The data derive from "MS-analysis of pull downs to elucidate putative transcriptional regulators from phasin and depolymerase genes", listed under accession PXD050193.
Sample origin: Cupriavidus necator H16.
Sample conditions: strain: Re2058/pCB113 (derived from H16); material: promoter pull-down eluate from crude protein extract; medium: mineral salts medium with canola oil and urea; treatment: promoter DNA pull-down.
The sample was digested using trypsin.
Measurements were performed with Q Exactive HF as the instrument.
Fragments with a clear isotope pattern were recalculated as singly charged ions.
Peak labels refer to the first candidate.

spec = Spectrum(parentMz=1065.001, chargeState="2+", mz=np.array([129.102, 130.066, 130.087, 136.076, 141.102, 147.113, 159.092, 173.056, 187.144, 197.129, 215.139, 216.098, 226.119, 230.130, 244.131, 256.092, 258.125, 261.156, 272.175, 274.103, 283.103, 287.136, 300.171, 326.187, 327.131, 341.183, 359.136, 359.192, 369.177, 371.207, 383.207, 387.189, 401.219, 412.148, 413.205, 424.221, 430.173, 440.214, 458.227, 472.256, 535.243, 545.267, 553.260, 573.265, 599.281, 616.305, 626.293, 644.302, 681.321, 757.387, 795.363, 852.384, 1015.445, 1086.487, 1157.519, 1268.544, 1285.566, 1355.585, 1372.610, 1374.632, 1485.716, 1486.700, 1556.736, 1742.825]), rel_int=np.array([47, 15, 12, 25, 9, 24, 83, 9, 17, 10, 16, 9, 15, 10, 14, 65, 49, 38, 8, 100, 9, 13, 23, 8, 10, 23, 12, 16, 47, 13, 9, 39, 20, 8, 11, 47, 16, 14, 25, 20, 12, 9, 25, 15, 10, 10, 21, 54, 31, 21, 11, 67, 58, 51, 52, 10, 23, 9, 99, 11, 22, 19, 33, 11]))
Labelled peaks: y1-H2O = 129.102, y1-NH3 = 130.087, Imm-Y = 136.076, y1 = 147.113, Imm-W = 159.092, b2 = 173.056, TL-CO internal = 187.144, TL-H2O internal = 197.129, TL internal = 215.139, SQ internal = 216.098, WA-CO internal = 230.130, y2-NH3 = 244.131, b3-H2O = 256.092, WA internal = 258.125, y2 = 261.156, LW-CO internal = 272.175, b3 = 274.103, SQA internal = 287.136, LW internal = 300.171, a4 = 359.192, b4-H2O = 369.177, LWA internal = 371.207, TLW-H2O internal = 383.207, b4 = 387.189, TLW internal = 401.219, y3 = 424.221, TLWA internal = 472.256, a5 = 545.267, y4 = 553.260, b5 = 573.265, a6 = 616.305, b6-H2O = 626.293, b6 = 644.302, y6 = 681.321, b7 = 757.387, y7 = 795.363, y8 = 852.384, y9 = 1015.445, y10 = 1086.487, y11 = 1157.519, y12-NH3 = 1268.544, y12 = 1285.566, y13-NH3 = 1355.585, y13 = 1372.610, y15 = 1556.736, y16 = 1742.825
Sequence: GDTLWAISQAAYGNGAEYNK (almost certain)
Theoretical neutral mass: 2127.9861 Da
Bonds covered: 17 of 19
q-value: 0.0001
Source protein: Potassium binding protein Kbp (lysM, Q0KCT9)
Order taken from the database: G1-D2, G15-A16